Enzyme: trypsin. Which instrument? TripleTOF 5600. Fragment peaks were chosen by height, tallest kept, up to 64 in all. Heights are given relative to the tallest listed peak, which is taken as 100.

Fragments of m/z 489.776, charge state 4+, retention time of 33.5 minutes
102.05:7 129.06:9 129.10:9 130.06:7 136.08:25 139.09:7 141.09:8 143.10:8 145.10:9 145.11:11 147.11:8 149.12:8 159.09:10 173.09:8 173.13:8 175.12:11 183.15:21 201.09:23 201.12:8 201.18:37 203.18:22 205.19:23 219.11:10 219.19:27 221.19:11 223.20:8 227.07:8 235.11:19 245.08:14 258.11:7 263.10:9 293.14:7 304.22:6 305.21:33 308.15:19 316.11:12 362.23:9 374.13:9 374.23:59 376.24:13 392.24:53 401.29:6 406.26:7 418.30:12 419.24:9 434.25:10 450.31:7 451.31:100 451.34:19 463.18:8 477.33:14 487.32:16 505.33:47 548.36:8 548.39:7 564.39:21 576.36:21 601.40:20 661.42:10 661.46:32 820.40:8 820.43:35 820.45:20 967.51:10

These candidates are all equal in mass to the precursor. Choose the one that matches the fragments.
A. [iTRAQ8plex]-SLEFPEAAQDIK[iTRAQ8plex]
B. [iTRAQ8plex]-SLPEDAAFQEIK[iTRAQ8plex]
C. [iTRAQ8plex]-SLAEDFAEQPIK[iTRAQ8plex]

[iTRAQ8plex]-SLAEDFAEQPIK[iTRAQ8plex], listed as C.

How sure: confident, 99%
Marked peaks:
451.31: y1
392.24: b1
505.33: b2
820.43: b5
305.21: cleaved tag
661.46: y3
564.39: y2
576.36: b3
487.32: b2-H2O
477.33: a2
316.11: internal-AED
967.51: b6
463.18: internal-AEDF
102.05: Imm-E